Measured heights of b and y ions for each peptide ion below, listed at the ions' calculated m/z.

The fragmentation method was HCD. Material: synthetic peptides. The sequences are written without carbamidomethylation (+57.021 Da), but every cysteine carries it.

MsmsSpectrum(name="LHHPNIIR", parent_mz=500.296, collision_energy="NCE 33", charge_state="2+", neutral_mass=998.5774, moz=[175.1190, 251.1503, 375.2245, 388.2092, 443.7539, 612.3828, 749.4417], height=[20, 55, 30, 15, 13, 100, 62], assignment=["y1", "b2", "y6^2+", "b3", "y7^2+", "y5", "y6"])

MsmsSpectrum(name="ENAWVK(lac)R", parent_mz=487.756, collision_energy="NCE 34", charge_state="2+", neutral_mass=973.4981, moz=[175.1190, 244.0928, 315.1299, 330.6950, 366.2136, 375.2350, 474.3035, 660.3828, 731.4199, 845.4628], height=[36, 13, 5, 3, 1, 44, 100, 55, 40, 5], assignment=["y1", "b2", "b3", "y4^2+", "y5^2+", "y2", "y3", "y4", "y5", "y6"])

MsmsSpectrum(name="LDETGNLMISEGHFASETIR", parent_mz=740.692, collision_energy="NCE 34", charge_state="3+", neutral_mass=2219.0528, moz=[175.1190, 229.1183, 288.2030, 358.1609, 389.2507, 459.2086, 480.7485, 509.2592, 518.2933, 573.7805, 605.3253, 617.2966, 630.2729, 673.8386, 676.3624, 739.3588, 743.3570, 795.9009, 823.4308, 881.4330, 931.9569, 960.4897, 996.4782, 1017.5112, 1053.9917, 1146.5538, 1233.5858, 1346.6699, 1477.7104], height=[32, 62, 6, 14, 11, 4, 6, 12, 5, 4, 18, 35, 10, 29, 43, 25, 3, 13, 53, 17, 10, 24, 6, 50, 5, 24, 100, 53, 25], assignment=["y1", "b2", "y2", "b3", "y3", "b4", "y8^2+", "y9^2+", "y4", "y10^2+", "y5", "y11^2+", "b6", "y12^2+", "y6", "y13^2+", "b7", "y14^2+", "y7", "y16^2+", "y17^2+", "y8", "y18^2+", "y9", "y19^2+", "y10", "y11", "y12", "y13"])

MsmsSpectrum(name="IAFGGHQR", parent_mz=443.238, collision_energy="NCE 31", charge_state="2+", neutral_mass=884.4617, moz=[175.1190, 185.1284, 249.1326, 277.6433, 303.1775, 332.1969, 351.1775, 386.6961, 389.2183, 440.2365, 446.2398, 497.2579, 554.2794, 701.3478, 711.3573, 772.3849], height=[17, 50, 9, 22, 11, 1, 83, 38, 1, 7, 1, 18, 79, 100, 1, 55], assignment=["y1", "b2", "y4^2+", "y5^2+", "y2", "b3", "y6^2+", "y7^2+", "b4", "y3", "b5", "y4", "y5", "y6", "b7", "y7"])

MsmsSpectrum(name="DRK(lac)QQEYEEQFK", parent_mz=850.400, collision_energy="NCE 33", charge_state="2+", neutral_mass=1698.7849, moz=[147.1128, 272.1353, 294.1812, 422.2398, 551.2824, 575.2622, 600.3100, 728.3686, 792.8863, 843.3883, 857.4112, 972.4309, 1020.4745, 1149.5171, 1278.5597, 1406.6183, 1553.6866], height=[55, 9, 62, 14, 21, 12, 11, 18, 38, 13, 50, 10, 37, 81, 100, 59, 25], assignment=["y1", "b2", "y2", "y3", "y4", "b8^2+", "b4", "b5", "y11^2+", "y6", "b6", "y7", "b7", "b8", "b9", "b10", "b11"])

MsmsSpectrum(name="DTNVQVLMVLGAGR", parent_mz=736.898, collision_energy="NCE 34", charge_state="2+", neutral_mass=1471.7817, moz=[175.1190, 217.0819, 232.1404, 303.1775, 331.1248, 360.1990, 430.1932, 473.2831, 558.2518, 572.3515, 657.3203, 703.3920, 770.4043, 816.4760, 901.4448, 915.5444, 1043.6030, 1142.6714, 1256.7144], height=[15, 14, 6, 5, 39, 30, 22, 26, 4, 24, 5, 46, 3, 95, 2, 71, 100, 18, 5], assignment=["y1", "b2", "y2", "y3", "b3", "y4", "b4", "y5", "b5", "y6", "b6", "y7", "b7", "y8", "b8", "y9", "y10", "y11", "y12"])

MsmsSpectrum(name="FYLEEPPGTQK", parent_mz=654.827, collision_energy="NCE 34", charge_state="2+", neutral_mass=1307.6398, moz=[147.1128, 265.6503, 275.1714, 311.1390, 376.2191, 424.2231, 433.2405, 530.2933, 553.2657, 627.3461, 756.3887, 885.4312, 998.5153, 1161.5786], height=[7, 1, 2, 38, 3, 4, 3, 19, 1, 100, 9, 15, 24, 3], assignment=["y1", "y5^2+", "y2", "b2", "y3", "b3", "y4", "y5", "b4", "y6", "y7", "y8", "y9", "y10"])

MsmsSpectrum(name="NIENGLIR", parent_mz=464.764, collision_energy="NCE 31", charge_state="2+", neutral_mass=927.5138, moz=[175.1190, 228.1343, 288.2030, 357.1768, 401.2871, 458.3085, 471.2198, 572.3515, 641.3253, 701.3940, 814.4781], height=[18, 22, 7, 6, 2, 11, 1, 35, 1, 100, 5], assignment=["y1", "b2", "y2", "b3", "y3", "y4", "b4", "y5", "b6", "y6", "y7"])

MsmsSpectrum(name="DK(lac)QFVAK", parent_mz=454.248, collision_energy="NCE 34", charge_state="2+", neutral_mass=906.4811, moz=[147.1128, 218.1499, 316.1503, 317.2183, 396.7343, 444.2089, 464.2867, 591.2773, 592.3453, 792.4614], height=[94, 100, 49, 36, 8, 39, 45, 14, 49, 4], assignment=["y1", "y2", "b2", "y3", "y6^2+", "b3", "y4", "b4", "y5", "y6"])

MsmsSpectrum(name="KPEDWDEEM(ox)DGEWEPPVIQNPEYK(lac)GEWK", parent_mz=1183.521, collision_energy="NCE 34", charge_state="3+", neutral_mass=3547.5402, moz=[147.1128, 333.1921, 355.1976, 470.2245, 519.2562, 719.3723, 771.3308, 830.4225, 878.9489, 882.4356, 900.3734, 1029.4160, 1108.5310, 1222.5739, 1350.6324, 1463.7166, 1477.5424, 1659.8376, 1756.8905], height=[21, 36, 12, 17, 38, 26, 17, 16, 100, 26, 14, 15, 85, 33, 12, 22, 19, 18, 17], assignment=["y1", "y2", "b3", "b4", "y4", "y5", "b6", "y13^2+", "y14^2+", "y6", "b7", "b8", "y8", "y9", "y10", "y11", "b12", "y13", "y14"])

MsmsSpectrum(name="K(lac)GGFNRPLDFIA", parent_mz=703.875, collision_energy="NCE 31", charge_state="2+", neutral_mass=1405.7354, moz=[203.1390, 258.1448, 315.1663, 350.2074, 366.6930, 415.2194, 462.2347, 465.2344, 471.7614, 529.2749, 576.2776, 602.8091, 603.8170, 659.3511, 675.3712, 732.3787, 831.4723, 942.5156, 945.5153, 1057.5425, 1092.5836, 1149.6051, 1204.6110, 1206.6266, 1317.6949], height=[20, 13, 13, 1, 4, 3, 3, 1, 5, 100, 2, 17, 1, 1, 2, 14, 2, 8, 6, 77, 3, 7, 52, 18, 1], assignment=["y2", "b2", "b3", "y3", "b6^2+", "b7^2+", "b4", "y4", "b8^2+", "b9^2+", "b5", "b10^2+", "y11^2+", "b11^2+", "y6", "b6", "y7", "b8", "y8", "b9", "y9", "y10", "b10", "y11", "b11"])

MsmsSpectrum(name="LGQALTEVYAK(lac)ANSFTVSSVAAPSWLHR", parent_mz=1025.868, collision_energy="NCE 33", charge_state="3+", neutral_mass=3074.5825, moz=[171.1128, 175.1190, 299.1714, 312.1779, 370.2085, 398.2166, 425.2619, 483.2926, 584.3402, 611.3412, 698.3733, 713.3828, 759.8936, 779.4122, 795.4260, 812.4512, 866.4631, 937.5002, 975.5146, 1036.5687, 1046.5516, 1105.5706, 1123.6007, 1132.5765, 1210.6327, 1246.6677, 1309.7012, 1353.6979, 1410.7488, 1557.8173, 1644.8492, 1758.8922, 1829.9293], height=[8, 24, 37, 12, 22, 5, 11, 8, 4, 7, 7, 5, 2, 4, 100, 8, 42, 71, 5, 20, 7, 2, 31, 2, 78, 4, 24, 2, 30, 13, 8, 12, 11], assignment=["b2", "y1", "b3", "y2", "b4", "y6^2+", "y3", "b5", "b6", "y4", "y5", "b7", "b14^2+", "y14^2+", "y6", "b8", "y7", "y8", "b9", "y9", "b10", "b21^2+", "y10", "y20^2+", "y11", "b11", "y12", "y24^2+", "y13", "y14", "y15", "y16", "y17"])

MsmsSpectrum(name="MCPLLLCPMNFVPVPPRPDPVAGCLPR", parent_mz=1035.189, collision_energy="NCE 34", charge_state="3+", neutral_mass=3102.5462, moz=[175.1190, 272.1717, 292.0784, 389.1312, 502.2152, 615.2993, 716.3799, 814.4405, 869.4662, 1060.5375, 1108.5770, 1188.5923, 1245.1344, 1301.6764, 1406.7448, 1416.6981], height=[38, 24, 22, 7, 6, 12, 16, 28, 100, 5, 74, 64, 48, 23, 27, 42], assignment=["y1", "y2", "b2", "b3", "b4", "b5", "y13^2+", "y15^2+", "y8", "b18^2+", "y20^2+", "y21^2+", "y22^2+", "y23^2+", "y25^2+", "b25^2+"])